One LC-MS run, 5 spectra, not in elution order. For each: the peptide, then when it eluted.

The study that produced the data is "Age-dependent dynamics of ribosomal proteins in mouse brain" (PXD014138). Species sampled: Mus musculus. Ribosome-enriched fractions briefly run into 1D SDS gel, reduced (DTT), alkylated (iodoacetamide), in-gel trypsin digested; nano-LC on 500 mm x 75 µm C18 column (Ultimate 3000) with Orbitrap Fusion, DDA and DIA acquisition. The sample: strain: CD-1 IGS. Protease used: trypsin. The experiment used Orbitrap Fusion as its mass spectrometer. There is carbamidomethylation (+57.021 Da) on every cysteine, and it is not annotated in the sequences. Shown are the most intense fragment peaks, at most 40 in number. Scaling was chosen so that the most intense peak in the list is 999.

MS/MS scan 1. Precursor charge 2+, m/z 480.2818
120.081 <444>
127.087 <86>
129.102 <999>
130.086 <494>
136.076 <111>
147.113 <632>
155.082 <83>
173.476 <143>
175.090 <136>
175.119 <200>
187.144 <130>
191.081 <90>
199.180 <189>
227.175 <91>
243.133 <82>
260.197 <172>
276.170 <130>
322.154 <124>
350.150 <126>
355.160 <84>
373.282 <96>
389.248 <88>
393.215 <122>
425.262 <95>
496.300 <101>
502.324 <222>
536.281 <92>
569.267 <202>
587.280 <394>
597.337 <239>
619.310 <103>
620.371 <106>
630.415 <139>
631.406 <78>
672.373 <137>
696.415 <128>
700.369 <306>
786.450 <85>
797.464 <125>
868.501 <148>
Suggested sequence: [-17.0265]-QAFKELLK
Conf.: high
Fragment assignments:
y1 147.11
y2 260.20
y3 373.28
y4 502.32
y5 630.42
y6++ 389.25
b5 587.28
b6 700.37
y1-H2O 129.10
y1-NH3 130.09
b5-H2O 569.27
a2 155.08
a6 672.37
int(LL-CO) 199.18
int(LL) 227.18
int(EL) 243.13
int(FK) 276.17
immonium F 120.08
Eluted at 60.3 min

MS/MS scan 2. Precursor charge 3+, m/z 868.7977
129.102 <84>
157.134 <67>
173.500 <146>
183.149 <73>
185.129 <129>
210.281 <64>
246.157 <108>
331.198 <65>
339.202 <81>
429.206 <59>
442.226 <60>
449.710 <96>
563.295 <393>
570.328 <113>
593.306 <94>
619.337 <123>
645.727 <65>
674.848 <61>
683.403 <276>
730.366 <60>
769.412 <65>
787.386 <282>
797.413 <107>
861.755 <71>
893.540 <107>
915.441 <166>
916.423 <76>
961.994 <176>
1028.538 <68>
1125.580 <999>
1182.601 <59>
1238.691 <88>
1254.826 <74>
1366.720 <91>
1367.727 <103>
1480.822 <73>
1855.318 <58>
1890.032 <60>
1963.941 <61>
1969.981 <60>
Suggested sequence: IAAGEKIPLSQEEIPLQGHAFEAR
Conf.: high
Fragment assignments:
y2 246.16
y5 593.31
y6 730.37
y7 787.39
y8 915.44
y9 1028.54
y10 1125.58
y10++ 563.30
y12 1367.73
b2 185.13
b5 442.23
b6 570.33
b7 683.40
b9 893.54
b12++ 619.34
b13 1366.72
y8-NH3++ 449.71
b13-H2O++ 674.85
a2 157.13
int(PLQ) 339.20
Eluted at 58.4 min

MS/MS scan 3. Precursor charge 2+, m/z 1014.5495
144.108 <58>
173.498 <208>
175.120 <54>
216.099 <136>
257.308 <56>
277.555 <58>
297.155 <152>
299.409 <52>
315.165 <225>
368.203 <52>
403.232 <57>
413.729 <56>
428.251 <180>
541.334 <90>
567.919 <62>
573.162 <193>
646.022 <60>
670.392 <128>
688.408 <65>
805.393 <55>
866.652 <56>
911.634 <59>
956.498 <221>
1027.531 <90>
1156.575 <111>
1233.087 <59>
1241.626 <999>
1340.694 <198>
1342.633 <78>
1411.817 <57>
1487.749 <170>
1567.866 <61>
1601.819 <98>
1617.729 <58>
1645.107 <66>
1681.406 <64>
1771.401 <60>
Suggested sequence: NTVILFVPQQEAWVVER
Conf.: high
Fragment assignments:
y1 175.12
y3 403.23
y10 1241.63
y12 1487.75
b2 216.10
b3 315.17
b4 428.25
b5 541.33
b6 688.41
b3-H2O 297.16
b6-H2O 670.39
Eluted at 77.5 min

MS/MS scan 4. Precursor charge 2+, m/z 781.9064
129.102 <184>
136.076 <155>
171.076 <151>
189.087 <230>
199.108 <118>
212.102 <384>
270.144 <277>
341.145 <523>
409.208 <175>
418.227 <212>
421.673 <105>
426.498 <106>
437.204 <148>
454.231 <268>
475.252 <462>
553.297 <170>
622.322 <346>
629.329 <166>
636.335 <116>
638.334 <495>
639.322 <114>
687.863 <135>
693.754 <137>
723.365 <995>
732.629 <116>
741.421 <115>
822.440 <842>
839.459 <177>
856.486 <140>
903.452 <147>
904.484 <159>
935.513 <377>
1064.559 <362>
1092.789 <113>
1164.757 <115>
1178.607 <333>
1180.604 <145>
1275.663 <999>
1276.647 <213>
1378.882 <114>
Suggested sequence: TSVPNELVTFGPSSK
Conf.: high
Fragment assignments:
y4 418.23
y5 475.25
y6 622.32
y7 723.37
y8 822.44
y9 935.51
y10 1064.56
y11 1178.61
y12 1275.66
y12++ 638.33
y13++ 687.86
b2 189.09
y1-H2O 129.10
y12-H2O++ 629.33
b2-H2O 171.08
b3-H2O 270.14
int(PN) 212.10
int(PNE) 341.15
int(PNEL) 454.23
int(PNELV) 553.30
Eluted at 60.0 min

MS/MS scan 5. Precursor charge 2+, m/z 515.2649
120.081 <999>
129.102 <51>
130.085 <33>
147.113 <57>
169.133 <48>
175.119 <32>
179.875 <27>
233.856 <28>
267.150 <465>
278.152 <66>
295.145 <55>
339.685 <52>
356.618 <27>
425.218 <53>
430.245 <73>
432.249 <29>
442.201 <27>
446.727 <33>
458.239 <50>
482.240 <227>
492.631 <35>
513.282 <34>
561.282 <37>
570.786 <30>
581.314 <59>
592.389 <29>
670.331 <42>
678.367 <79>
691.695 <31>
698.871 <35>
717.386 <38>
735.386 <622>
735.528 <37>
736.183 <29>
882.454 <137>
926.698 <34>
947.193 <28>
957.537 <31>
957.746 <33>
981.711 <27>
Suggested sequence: FFGPVGFMK
Conf.: high
Fragment assignments:
y1 147.11
y2 278.15
y3 425.22
y4 482.24
y5 581.31
y6 678.37
y6++ 339.69
y7 735.39
y8 882.45
b2 295.15
y1-H2O 129.10
y1-NH3 130.09
a2 267.15
immonium F 120.08
Eluted at 68.5 min